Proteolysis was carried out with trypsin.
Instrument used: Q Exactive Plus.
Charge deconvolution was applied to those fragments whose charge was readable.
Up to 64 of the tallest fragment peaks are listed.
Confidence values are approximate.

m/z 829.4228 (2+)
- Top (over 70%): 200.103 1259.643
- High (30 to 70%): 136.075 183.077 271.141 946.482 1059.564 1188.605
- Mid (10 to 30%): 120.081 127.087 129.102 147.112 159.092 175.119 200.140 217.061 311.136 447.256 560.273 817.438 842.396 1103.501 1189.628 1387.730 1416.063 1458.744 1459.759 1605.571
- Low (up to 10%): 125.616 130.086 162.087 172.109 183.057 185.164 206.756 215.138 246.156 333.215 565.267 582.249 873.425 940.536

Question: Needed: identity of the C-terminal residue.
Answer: K, that is, lysine.

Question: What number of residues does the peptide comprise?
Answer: Residues: 15.

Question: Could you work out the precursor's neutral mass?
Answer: Neutral mass = 2 × (m/z − 1.00728) = 1656.831 Da.

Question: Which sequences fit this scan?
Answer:
1) AQAQAEIEQELNSVK	very strong

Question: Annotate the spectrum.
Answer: 147.112 = y1, 333.215 = y3, 447.256 = y4, 817.438 = y7, 946.482 = y8, 1059.564 = y9, 1188.605 = y10, 1259.643 = y11, 1458.744 = y13, 200.103 = b2, 271.141 = b3, 129.102 = y1-H2O, 130.086 = y1-NH3, 183.077 = b2-NH3, 582.249 = b6-NH3, 172.109 = a2, 1459.759 = y13 iso1

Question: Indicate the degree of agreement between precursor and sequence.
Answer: Against the calculated m/z of 829.4232, the error is -0.5 ppm.

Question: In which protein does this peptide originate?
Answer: ATP synthase subunit b (atpF, Q9HT16), residues 103 to 117.

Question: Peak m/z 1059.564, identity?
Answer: Ion: y9. m/z: 1059.564. Corresponds to the last 9 residues (IEQELNSVK), charge 1+.

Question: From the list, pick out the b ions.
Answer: b2 and b3.